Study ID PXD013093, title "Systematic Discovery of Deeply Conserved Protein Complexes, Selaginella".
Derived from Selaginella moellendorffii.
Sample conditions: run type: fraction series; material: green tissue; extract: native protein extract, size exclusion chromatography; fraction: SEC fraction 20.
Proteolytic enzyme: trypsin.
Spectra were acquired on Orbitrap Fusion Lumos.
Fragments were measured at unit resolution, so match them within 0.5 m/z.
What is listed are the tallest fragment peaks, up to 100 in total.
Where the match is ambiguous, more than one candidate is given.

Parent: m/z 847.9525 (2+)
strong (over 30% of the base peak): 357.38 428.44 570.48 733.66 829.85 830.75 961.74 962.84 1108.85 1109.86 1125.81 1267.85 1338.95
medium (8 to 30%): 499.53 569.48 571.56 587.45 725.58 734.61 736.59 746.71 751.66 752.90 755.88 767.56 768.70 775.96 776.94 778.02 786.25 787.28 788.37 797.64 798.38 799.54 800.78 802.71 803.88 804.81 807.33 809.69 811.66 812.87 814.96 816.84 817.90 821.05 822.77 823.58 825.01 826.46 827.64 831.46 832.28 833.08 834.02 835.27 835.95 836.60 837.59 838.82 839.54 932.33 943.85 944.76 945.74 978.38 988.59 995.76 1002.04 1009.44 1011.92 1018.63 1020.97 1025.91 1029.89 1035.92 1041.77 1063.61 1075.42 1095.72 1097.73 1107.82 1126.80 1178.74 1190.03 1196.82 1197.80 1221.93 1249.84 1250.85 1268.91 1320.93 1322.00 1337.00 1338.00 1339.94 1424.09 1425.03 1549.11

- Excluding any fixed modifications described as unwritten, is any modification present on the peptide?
  None.

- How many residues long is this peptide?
  16 residues in total.

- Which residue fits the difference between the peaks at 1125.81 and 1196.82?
  The gap comes to 71.01. The residue that fits is alanine (A), residue mass 71.04.

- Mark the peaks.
  y3 357.38 | y4 428.44 | y5 499.53 | y6 570.48 | y7 733.66 | y9 961.74 | y10 1108.85 | y11 1221.93 | y12 1337.00 | y13 1424.09 | b6 587.45 | b10 1125.81 | b11 1196.82 | b12 1267.85 | b13 1338.95 | b15 1549.11 | b6-H2O 569.48 | b10-H2O 1107.82 | b11-H2O 1178.74 | b12-H2O 1249.84 | b13-H2O 1320.93 | b9-H2O or y9-NH3 944.76 | y6 M+1 571.56 | y9 M+1 962.84 | y10 M+1 1109.86 | b10 M+1 1126.80 | b11 M+1 1197.80 | b12-H2O M+1 1250.85 | b12 M+1 1268.91 | b13-H2O M+1 1322.00 | b13 M+1 1339.94 | y13 M+1 1425.03

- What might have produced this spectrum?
  1. SALSDIFDLYAAAPIK, 99%

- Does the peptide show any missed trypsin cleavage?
  None.

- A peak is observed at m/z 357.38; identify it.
  The peak at m/z 357.38 belongs to y3, i.e. the last 3 residues (PIK), charge 1+.